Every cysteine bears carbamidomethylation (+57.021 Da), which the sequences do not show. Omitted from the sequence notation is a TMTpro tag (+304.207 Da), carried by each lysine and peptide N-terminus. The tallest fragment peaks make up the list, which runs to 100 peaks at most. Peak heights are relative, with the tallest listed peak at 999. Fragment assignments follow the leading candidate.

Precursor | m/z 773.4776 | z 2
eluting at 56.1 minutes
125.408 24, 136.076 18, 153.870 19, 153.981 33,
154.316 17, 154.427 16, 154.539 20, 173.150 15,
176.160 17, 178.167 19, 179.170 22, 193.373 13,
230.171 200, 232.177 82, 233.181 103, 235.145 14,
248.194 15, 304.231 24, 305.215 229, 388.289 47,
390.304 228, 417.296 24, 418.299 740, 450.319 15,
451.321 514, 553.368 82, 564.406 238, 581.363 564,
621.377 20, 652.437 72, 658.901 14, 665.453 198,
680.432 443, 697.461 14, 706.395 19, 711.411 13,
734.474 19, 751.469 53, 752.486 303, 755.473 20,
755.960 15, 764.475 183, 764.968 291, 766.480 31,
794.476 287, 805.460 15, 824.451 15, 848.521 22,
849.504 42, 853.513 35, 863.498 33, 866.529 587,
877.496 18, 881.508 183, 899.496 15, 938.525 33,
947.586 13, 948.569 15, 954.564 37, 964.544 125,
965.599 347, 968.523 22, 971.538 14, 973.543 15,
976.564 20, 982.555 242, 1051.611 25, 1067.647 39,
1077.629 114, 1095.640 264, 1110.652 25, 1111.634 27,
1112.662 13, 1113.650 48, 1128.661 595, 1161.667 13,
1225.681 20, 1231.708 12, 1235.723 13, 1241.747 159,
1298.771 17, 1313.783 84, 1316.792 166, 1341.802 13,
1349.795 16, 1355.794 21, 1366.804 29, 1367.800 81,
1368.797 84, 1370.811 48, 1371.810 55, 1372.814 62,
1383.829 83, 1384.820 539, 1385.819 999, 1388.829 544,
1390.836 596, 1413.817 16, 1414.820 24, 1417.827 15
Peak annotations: y1 +K 451.321, y2 +L 564.406, y3 +T 665.453, y4 +S 752.486, y5 +N 866.529, y6 +V 965.599, y7 +Y 1128.661, b1 +L 418.299, b2 +Y 581.363, b3 +V 680.432, b4 +N 794.476, b5 +S 881.508, b6 +T 982.555, b7 +L 1095.640, y4-H2O 734.474, y5-H2O 848.521, y5-NH3 849.504, y6-H2O 947.586, y6-NH3 948.569, y7-H2O 1110.652, y7-NH3 1111.634, b5-H2O 863.498, b6-H2O 964.544, b7-H2O 1077.629, a1 390.304, a2 553.368, a3 652.437, a4 766.480, a5 853.513, a6 954.564, a7 1067.647, prec-H2O(2+) 764.475, prec-NH3(2+) 764.968, Imm-Y 136.076, cleaved tag 305.215
Sequences that fit:
1) LYVNSTLK: 99%
Calculated mass: 1544.9423 Da; Error: -1.1 ppm; Intensity explained: 60%; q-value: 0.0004; Precursor neutral mass: 1544.941 Da; Specificity: one end was not made by the enzyme

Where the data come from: The sample is from Mus musculus. Conditions of this sample: extract: streptavidin-enriched biotinylated proteins; fraction: fraction 10. Cleavage enzyme: trypsin. The spectra were recorded with HCD fragmentation.